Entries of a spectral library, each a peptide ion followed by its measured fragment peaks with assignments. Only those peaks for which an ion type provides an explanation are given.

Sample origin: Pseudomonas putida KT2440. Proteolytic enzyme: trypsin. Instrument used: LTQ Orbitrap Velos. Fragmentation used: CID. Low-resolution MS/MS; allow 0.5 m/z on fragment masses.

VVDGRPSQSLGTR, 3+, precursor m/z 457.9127
171.12 6 a(2)
199.04 7 b(2)
529.87 6 y(10) 2+
578.32 3 y(11)-H2O 2+
587.39 100 y(11) 2+
636.98 6 y(12) 2+
Match probability: 0.99

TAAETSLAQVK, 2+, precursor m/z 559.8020
172.85 14 b(2)
244.11 15 b(3)
246.11 14 y(2)
355.03 11 b(4)-H2O
373.21 21 b(4)
374.30 23 y(3)
445.27 56 y(4)
473.94 35 y(9) 2+ or b(5)
645.35 50 y(6)
646.29 12 y(6) M+1
656.36 16 b(7)-H2O
727.32 12 b(8)-H2O
745.32 14 b(8)
746.35 100 y(7)
747.34 35 y(7) M+1
873.30 11 b(9)
875.32 30 y(8)
876.28 18 y(8) M+1
928.44 17 y(9)-H2O
946.39 87 y(9)
947.34 30 y(9) M+1
972.30 10 b(10)
Match probability: 0.99

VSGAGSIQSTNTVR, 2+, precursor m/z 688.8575
441.24 19 b(6)-H2O
489.22 34 y(4)
554.23 18 b(7)-H2O
590.23 24 y(5)
596.03 49 y(12) 2+
639.42 47 y(13) 2+
805.41 100 y(7)
918.44 54 y(8)
919.26 19 y(8) M+1
1062.38 46 y(10)
1063.33 17 y(10) M+1
Match probability: 0.99

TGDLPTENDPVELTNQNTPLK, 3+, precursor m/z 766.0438
274.15 95 b(3)
357.34 63 y(3)
520.71 46 b(10) 2+
629.30 62 y(11) 2+
634.68 51 b(12) 2+
691.58 100 b(13) 2+
714.37 47 b(7)
814.34 50 y(7)
1139.38 67 b(11)
1268.42 47 b(12)
Match probability: 0.99